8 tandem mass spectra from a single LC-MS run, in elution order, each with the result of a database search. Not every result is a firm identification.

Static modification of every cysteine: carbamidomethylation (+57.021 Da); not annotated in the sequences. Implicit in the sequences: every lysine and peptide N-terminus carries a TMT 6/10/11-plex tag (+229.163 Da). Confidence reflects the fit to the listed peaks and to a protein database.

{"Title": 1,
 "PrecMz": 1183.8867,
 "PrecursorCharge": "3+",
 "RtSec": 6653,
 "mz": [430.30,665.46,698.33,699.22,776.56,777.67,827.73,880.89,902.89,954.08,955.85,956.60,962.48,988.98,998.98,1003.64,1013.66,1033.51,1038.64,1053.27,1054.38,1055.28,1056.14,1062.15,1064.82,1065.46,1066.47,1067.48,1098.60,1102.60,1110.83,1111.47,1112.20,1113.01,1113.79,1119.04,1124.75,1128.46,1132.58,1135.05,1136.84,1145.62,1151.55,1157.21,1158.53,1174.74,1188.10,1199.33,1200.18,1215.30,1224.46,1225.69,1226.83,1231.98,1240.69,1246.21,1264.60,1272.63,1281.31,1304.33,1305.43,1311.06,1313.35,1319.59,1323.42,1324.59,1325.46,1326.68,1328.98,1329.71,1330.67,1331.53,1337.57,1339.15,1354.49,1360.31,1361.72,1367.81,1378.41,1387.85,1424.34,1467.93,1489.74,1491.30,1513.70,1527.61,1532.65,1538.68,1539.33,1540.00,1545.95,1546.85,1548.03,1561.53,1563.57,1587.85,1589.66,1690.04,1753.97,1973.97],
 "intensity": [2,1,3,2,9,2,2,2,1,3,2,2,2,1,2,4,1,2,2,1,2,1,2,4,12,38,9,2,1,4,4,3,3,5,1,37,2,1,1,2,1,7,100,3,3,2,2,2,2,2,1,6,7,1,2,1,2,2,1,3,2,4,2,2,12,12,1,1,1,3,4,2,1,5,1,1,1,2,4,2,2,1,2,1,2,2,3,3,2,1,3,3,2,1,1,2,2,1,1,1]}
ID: AEGAGT[+79.9663]EEEGT[+79.9663]PKESEPQAAADATEVK, secure, 98%
Modified residues: phosphorylation on T6 and phosphorylation on T11
Elemental formula: C134[13C]12H238N33[15N]3O61P2
From protein: Brain acid soluble protein 1 (Basp1, Q91XV3)
Species: Mus musculus
Observed mass: 3548.638 Da
Fragment assignments:
mz,ion
1151.55,precursor-H3PO4^3+
1065.46,y16^2+
1323.42,b11-H3PO4
1324.59,b11-H3PO4 M+1
776.56,y5
1062.15,b16-H3PO4^2+
1304.33,y20-H2O^2+
698.33,b6-H3PO4
1329.71,y11
1545.95,y13
954.08,b14-H3PO4^2+
1546.85,y13 M+1
1387.85,b22^2+
1240.69,b10
1056.14,y16-H2O^2+
1587.85,b26^2+
777.67,y5 M+1
956.60,b8-H3PO4

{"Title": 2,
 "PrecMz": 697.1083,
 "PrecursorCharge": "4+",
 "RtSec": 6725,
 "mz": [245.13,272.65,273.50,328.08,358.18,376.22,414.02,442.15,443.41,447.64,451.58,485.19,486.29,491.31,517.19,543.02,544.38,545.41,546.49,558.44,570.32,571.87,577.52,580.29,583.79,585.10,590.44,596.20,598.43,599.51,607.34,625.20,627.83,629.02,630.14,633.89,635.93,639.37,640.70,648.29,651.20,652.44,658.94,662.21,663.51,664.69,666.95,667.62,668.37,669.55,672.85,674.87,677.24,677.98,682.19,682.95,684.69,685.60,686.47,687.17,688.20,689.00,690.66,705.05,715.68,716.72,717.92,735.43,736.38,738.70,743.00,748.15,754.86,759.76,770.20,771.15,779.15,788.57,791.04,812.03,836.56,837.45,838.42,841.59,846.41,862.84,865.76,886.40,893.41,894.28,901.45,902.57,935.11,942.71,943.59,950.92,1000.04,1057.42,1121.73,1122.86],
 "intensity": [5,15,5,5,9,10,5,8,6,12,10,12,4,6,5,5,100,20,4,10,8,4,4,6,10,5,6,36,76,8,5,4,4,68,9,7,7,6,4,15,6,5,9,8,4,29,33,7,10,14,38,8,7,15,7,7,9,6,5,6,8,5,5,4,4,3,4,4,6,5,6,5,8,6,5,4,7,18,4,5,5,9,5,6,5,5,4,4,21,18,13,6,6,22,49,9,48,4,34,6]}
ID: GSAEGS[+79.9663]SDEEGKLVIDEPAK, uncertain, 45%; alternatively GSAEGSS[+79.9663]DEEGKLVIDEPAK, outside chance, 30%; alternatively GS[+79.9663]AEGSSDEEGKLVIDEPAK, outside chance, 25%
From protein: Hepatoma-derived growth factor (Hdgf, P51859)
Species: Mus musculus
Observed mass: 2784.404 Da
Fragment assignments, assuming the first:
mz,ion
544.38,y3
672.85,precursor-H3PO4^4+
596.20,y12^3+
1121.73,b17^2+
893.41,b13^2+ or y12^2+
545.41,y3 M+1
788.57,y5
272.65,y3^2+
901.45,y6
451.58,y6^2+ or b8-H3PO4^2+
376.22,y1
358.18,y1-H2O
950.92,y13^2+ or b15-H3PO4^2+
902.57,y6 M+1

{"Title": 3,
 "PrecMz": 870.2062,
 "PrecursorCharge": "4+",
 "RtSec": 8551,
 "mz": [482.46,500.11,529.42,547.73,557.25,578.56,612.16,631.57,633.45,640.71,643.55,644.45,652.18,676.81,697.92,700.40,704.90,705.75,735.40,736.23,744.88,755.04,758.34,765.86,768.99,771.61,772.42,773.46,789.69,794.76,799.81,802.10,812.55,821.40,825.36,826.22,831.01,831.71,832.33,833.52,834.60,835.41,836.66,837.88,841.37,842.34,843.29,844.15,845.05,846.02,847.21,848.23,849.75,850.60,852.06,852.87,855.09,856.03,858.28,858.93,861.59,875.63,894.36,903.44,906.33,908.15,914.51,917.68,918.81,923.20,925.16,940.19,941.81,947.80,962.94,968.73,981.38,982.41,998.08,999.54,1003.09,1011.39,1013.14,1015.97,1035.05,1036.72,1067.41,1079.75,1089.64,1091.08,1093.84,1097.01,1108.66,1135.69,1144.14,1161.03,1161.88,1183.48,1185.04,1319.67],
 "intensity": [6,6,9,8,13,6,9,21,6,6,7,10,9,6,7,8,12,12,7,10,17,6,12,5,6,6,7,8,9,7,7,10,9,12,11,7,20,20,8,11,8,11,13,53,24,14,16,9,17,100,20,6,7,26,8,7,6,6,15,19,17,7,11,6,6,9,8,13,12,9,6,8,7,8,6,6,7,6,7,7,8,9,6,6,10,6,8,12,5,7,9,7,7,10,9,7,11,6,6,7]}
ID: EGLDISHLQGQEELLSSQEKS[+79.9663]PGTK, favoured, 70%; alternatively EGLDISHLQGQEELLSS[+79.9663]QEKSPGTK, outside chance, 5%
Observed mass: 3476.796 Da
Fragment assignments, assuming the first:
mz,ion
846.02,precursor-H3PO4^4+
850.60,y11^2+
1079.75,y16-H3PO4^2+
833.52,b13^2+
644.45,b4
529.42,b3 or y6-H3PO4^2+
700.40,y5-H3PO4
768.99,b12^2+

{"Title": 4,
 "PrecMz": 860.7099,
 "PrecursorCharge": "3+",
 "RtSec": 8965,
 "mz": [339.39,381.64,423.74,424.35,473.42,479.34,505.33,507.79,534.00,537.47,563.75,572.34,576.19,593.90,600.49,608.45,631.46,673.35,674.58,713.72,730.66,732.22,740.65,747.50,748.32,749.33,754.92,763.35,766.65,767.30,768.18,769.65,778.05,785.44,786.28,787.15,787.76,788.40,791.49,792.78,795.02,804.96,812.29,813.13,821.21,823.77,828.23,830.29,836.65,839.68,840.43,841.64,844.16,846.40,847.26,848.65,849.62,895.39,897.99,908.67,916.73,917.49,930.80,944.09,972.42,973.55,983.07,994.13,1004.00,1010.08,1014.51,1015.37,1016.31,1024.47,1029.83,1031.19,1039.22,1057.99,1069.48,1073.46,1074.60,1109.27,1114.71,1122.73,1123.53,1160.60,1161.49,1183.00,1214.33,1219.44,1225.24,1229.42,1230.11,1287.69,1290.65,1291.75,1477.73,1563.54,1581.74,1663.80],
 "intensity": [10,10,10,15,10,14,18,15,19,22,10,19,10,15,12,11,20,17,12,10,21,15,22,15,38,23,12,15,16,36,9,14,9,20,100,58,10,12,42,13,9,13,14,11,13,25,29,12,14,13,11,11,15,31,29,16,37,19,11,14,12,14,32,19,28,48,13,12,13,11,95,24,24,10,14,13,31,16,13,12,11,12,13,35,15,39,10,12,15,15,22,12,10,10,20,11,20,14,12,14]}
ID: DNLTLWTSENQGDEGDAGEGEN, probable, 90%
Modified residues: only the fixed ones
Elemental formula: C102[13C]4H159N28[15N]O46
From protein: 14-3-3 protein beta/alpha (Ywhab, Q9CQV8)
Species: Mus musculus
Observed mass: 2579.108 Da
Fragment assignments:
mz,ion
786.28,b5
787.15,b5 M+1
1160.60,b8
748.32,y8
1122.73,b19-H2O^2+
972.42,b6
749.33,y8 M+1
572.34,b3
505.33,y5
673.35,b4
766.65,b11^2+
1073.46,b7
1161.49,b8 M+1
576.19,y6
795.02,b12^2+

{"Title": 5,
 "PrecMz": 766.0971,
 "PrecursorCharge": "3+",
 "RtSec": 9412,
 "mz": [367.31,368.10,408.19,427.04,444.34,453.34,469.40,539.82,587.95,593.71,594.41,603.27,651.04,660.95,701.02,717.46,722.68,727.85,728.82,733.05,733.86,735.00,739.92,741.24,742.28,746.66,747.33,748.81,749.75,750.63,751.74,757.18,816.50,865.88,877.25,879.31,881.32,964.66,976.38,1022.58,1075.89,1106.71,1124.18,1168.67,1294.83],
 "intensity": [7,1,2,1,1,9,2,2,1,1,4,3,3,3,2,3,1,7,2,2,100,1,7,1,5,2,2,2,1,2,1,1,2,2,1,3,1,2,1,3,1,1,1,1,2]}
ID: unidentified
Observed mass: 2295.269 Da

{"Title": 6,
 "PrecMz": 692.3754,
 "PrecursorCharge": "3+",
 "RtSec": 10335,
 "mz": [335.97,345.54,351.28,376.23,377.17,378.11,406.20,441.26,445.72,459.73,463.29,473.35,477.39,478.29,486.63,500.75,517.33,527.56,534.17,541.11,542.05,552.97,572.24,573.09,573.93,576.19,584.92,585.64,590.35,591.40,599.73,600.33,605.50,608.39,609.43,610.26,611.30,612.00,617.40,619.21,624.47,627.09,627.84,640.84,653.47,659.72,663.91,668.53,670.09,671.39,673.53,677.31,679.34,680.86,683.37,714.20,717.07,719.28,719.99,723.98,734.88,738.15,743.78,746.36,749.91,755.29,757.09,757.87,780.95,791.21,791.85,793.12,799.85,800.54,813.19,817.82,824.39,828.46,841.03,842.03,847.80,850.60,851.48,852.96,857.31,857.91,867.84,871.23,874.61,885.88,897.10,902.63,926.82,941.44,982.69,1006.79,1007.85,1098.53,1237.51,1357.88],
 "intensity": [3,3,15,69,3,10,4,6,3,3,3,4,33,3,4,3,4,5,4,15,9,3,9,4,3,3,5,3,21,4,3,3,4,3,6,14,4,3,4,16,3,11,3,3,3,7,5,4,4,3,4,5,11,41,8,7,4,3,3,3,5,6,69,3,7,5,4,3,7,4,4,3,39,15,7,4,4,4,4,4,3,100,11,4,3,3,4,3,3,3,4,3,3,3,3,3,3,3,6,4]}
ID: SFYPEEVSSMVLTK, probable, 90%
Modified residues: only the fixed ones
Elemental formula: C89[13C]8H153N17[15N]2O28S
From protein: Heat shock cognate 71 kDa protein (Hspa8, P63017)
Species: Mus musculus
Observed mass: 2074.104 Da
Fragment assignments:
mz,ion
850.60,b13^2+
743.78,b11^2+
376.23,y1
799.85,b12^2+
477.39,y2
590.35,y3
619.21,b9-H2O^2+
541.11,b7^2+
610.26,b3-NH3
627.09,b3
572.24,y3-H2O
591.40,y3 M+1
573.09,y3-H2O M+1
611.30,b3-NH3 M+1
478.29,y2 M+1
377.17,y1 M+1

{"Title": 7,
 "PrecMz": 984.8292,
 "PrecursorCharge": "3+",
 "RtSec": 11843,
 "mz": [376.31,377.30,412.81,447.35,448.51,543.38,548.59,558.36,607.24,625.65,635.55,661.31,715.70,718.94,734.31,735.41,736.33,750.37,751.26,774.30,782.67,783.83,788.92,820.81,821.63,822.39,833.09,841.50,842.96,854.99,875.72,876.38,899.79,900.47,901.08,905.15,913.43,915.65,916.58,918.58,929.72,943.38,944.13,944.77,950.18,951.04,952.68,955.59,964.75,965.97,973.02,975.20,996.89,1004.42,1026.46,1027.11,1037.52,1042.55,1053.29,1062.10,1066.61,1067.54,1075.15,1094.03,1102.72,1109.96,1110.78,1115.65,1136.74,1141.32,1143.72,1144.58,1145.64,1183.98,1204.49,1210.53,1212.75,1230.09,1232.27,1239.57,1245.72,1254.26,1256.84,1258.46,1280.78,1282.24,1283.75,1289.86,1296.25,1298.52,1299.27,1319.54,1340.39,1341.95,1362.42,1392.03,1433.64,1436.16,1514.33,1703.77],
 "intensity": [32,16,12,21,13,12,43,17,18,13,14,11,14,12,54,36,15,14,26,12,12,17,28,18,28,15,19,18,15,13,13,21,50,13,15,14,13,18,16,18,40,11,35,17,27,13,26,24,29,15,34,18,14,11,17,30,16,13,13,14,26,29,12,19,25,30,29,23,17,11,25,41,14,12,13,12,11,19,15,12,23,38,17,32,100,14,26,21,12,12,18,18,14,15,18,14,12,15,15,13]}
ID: AEGSDVANAVLDGADCIMLSGETAK, favoured, 70%
Observed mass: 2951.466 Da
Fragment assignments:
mz,ion
734.31,y5
548.59,y3
376.31,y1
821.63,y6
1066.61,b19^2+
1143.72,b10
447.35,y2
841.50,b7-H2O
1256.84,b11
944.77,b17^2+
750.37,b14^2+

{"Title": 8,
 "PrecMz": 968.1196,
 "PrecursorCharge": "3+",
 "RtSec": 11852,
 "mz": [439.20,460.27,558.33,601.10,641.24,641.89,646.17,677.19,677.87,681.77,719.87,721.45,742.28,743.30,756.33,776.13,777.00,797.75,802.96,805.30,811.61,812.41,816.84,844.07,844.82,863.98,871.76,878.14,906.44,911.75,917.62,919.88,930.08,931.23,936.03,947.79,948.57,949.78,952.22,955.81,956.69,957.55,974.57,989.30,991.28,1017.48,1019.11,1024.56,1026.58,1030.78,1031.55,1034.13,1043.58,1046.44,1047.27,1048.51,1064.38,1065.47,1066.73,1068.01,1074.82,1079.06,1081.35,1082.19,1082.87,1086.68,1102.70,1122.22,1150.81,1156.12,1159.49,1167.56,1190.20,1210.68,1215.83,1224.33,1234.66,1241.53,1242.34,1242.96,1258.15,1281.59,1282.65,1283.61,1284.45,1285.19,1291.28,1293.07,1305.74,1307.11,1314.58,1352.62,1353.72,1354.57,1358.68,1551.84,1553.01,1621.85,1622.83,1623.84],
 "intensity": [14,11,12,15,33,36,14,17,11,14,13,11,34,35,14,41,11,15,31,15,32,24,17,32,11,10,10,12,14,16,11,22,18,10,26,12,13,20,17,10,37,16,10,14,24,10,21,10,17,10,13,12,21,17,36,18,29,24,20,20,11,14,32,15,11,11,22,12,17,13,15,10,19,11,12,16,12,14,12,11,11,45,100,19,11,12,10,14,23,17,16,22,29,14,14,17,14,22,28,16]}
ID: TS[+79.9663]TFCGTPEFLAPEVLTDTSYTR, outside chance, 35%; alternatively TST[+79.9663]FCGTPEFLAPEVLTDTSYTR, outside chance, 20%; alternatively T[+79.9663]STFCGTPEFLAPEVLTDTSYTR, outside chance, 15%
Observed mass: 2901.337 Da
Fragment assignments, assuming the first:
mz,ion
1281.59,y11
776.13,b11^2+
742.28,y6
641.24,y11^2+
811.61,b12^2+
1081.35,b17^2+
1064.38,b7
1065.47,b7 M+1
919.88,y16^2+
1352.62,y12
439.20,y3
1079.06,y19^2+

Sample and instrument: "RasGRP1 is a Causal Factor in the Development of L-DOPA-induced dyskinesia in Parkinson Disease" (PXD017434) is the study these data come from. Organism(s): Mus musculus. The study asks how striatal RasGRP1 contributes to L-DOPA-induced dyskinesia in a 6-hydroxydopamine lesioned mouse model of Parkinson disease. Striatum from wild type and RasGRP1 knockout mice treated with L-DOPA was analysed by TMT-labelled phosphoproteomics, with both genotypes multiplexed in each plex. Recorded for this sample: material: striatum; treatment: L-DOPA; extract: phosphopeptide enrichment (Fe-NTA). Enzyme used for proteolysis: trypsin. Instrument: Orbitrap Fusion (fragmentation by CID). Low-resolution MS/MS; allow 0.5 m/z on fragment masses.